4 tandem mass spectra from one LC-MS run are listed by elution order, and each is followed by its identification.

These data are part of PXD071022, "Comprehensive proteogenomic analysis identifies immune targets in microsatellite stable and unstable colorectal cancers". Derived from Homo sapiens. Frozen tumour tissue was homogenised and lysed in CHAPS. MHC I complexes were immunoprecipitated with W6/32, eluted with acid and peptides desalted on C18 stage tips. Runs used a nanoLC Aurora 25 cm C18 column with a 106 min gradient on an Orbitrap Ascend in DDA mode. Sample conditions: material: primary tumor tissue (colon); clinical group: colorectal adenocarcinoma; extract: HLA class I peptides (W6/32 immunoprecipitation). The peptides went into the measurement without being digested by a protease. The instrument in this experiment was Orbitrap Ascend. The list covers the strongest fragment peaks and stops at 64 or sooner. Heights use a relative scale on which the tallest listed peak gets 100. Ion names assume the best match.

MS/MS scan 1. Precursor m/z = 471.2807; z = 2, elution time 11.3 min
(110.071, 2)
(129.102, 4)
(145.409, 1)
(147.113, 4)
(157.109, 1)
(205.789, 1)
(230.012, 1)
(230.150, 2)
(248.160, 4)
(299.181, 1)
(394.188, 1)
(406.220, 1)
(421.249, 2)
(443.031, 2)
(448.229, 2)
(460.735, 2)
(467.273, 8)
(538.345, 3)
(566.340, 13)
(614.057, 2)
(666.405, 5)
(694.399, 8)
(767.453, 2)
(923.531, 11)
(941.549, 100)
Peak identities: 147.113 = y1 +K | 248.160 = y2 +T | 299.181 = b3 +RAA | 467.273 = b5 +PA | 566.340 = b6 +V | 694.399 = b7 +Q | 129.102 = y1-18 | 230.150 = y2-18 | 538.345 = a6 | 666.405 = a7 | 941.549 = prec
Candidates:
1. RAAPAVQTK - very strong, 99%

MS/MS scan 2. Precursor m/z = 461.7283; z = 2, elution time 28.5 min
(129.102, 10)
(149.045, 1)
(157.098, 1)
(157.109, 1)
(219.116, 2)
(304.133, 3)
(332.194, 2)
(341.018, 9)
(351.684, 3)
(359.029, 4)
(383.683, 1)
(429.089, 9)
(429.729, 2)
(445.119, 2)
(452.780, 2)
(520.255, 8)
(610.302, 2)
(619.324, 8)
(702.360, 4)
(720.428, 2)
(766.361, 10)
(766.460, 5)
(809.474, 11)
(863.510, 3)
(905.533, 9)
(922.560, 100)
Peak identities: 332.194 = y3 +GQK | 520.255 = y5 +GM | 619.324 = y6 +V | 766.361 = y7 +M[Oxidation] | 383.683 = y7^2+ | 157.098 = b2 +GV | 304.133 = b3 +M[Oxidation] | 702.360 = y7-64 | 351.684 = y7-64^2+ | 129.102 = a2 | 429.729 = prec-64^2+
Candidates:
1. GVM[Oxidation]VGMGQK - very strong, 99%

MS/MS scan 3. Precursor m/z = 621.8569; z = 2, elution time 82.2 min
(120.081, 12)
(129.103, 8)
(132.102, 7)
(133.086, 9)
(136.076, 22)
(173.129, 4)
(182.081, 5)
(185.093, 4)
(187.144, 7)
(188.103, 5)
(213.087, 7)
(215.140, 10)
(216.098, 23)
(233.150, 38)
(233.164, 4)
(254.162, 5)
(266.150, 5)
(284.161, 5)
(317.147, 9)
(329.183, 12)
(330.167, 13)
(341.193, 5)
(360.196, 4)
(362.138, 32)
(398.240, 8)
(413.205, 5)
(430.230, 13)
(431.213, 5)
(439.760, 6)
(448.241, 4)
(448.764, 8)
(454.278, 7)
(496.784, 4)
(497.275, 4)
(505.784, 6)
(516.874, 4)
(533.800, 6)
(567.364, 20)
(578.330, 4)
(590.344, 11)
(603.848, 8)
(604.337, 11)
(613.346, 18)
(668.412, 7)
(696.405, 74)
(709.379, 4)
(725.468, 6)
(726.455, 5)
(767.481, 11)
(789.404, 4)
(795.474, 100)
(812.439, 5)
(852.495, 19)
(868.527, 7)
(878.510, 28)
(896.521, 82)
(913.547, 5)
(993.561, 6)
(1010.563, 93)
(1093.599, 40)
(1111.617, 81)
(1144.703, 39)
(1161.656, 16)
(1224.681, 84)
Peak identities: 132.102 = y1 +I | 233.150 = y2 +T | 448.241 = y4 +TN | 185.093 = b2 +SP | 341.193 = b3 +R | 454.278 = b4 +L | 567.364 = b5 +L | 696.405 = b6 +E | 795.474 = b7 +V | 398.240 = b7^2+ | 896.521 = b8 +T | 448.764 = b8^2+ | 1010.563 = b9 +N | 505.784 = b9^2+ | 1111.617 = b10 +T | 215.140 = y2-18 | 329.183 = y3-18 | 330.167 = y3-17 | 430.230 = y4-18 | 431.213 = y4-17 | 878.510 = b8-18 | 439.760 = b8-18^2+ | 496.784 = b9-18^2+ | 497.275 = b9-17^2+ | 1093.599 = b10-18 | 668.412 = a6 | 767.481 = a7 | 868.527 = a8 | 613.346 = prec-17^2+ | 188.103 = int. TN-28 | 216.098 = int. TN | 254.162 = int. PR | 317.147 = int. TNT
Candidates:
1. SPRLLEVTNTI - very strong, 99%

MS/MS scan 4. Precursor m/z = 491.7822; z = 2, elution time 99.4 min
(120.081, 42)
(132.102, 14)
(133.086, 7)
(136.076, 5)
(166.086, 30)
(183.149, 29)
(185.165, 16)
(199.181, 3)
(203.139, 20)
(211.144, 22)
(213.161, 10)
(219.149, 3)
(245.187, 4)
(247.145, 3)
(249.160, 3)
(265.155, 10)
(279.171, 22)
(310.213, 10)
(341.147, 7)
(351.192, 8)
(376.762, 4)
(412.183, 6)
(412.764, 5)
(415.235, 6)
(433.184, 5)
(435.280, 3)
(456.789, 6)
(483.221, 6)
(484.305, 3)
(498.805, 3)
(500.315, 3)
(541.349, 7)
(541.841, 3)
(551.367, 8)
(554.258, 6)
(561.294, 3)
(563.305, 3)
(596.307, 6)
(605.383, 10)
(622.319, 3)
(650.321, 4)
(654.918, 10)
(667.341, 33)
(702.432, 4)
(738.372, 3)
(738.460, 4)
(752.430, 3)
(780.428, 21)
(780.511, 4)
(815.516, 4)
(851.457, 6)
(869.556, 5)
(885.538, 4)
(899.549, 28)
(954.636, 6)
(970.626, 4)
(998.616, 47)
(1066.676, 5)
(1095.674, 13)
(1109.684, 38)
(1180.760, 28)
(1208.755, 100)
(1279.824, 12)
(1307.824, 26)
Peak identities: 132.102 = y1 +L | 203.139 = y2 +A | 412.183 = b4 | 483.221 = b5 +A | 554.258 = b6 +A | 667.341 = b7 +L | 780.428 = b8 +L | 851.457 = b9 +A | 650.321 = b7-17 | 752.430 = a8
Candidates:
1. APNEAALLAL - strong, 90%